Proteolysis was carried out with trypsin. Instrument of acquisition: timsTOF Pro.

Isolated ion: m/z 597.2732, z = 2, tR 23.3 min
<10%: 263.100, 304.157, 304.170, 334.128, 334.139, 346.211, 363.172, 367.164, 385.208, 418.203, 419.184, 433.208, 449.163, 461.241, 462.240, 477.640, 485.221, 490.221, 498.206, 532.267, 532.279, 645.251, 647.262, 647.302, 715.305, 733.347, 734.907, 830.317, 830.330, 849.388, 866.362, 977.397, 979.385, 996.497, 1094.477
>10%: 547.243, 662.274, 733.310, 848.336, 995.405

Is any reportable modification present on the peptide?
Negative.

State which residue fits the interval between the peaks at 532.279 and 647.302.
The gap is 115.023, which matches aspartate (D), residue mass 115.027.

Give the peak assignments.
304.157 = y2 +RE, 419.184 = y3 +D, 490.221 = y4 +A, 547.243 = y5 +G, 662.274 = y6 +D, 733.310 = y7 +A, 367.164 = y7++, 848.336 = y8 +D, 995.405 = y9 +F, 498.206 = y9++, 1094.477 = y10 +V, 346.211 = b3 +VVF, 461.241 = b4 +D, 532.279 = b5 +A, 647.302 = b6 +D, 645.251 = y6-NH3, 715.305 = y7-H2O, 830.330 = y8-H2O, 977.397 = y9-H2O, 263.100 = internal FD, 334.139 = internal FDA, 433.208 = internal VFDA, 449.163 = internal FDAD

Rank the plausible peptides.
{"VVFDADGADRE": 0.99}

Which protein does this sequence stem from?
Formyltetrahydrofolate deformylase (purU, A0A0H3CE68), residues 46 to 56.

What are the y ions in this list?
y2, y3, y4, y5, y6, y7, y8, y9 and y10.